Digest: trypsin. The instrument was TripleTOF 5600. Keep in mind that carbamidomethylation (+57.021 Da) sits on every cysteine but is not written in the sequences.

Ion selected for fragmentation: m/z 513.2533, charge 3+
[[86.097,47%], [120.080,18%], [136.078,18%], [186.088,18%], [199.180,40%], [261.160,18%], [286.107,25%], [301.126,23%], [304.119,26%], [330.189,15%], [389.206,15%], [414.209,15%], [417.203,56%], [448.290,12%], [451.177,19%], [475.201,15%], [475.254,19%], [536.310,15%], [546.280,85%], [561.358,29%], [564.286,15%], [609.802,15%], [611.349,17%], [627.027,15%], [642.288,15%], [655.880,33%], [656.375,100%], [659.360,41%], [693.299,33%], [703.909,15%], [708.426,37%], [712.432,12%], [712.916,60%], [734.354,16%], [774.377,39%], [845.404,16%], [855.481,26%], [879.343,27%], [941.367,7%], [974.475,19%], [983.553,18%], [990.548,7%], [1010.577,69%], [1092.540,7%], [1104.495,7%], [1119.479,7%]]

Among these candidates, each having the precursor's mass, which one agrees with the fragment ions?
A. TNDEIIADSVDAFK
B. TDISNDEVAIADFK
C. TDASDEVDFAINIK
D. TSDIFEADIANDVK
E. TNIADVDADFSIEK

D

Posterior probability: 99%
Ions assigned: L/I immonium 86.097; F immonium 120.080; b3-18 286.107; b3 304.119; y6^2+ 330.189; y8-18^2+ 414.209; b4 417.203; y4 475.254; y5 546.280; y6 659.360; b6 693.299; y9 974.475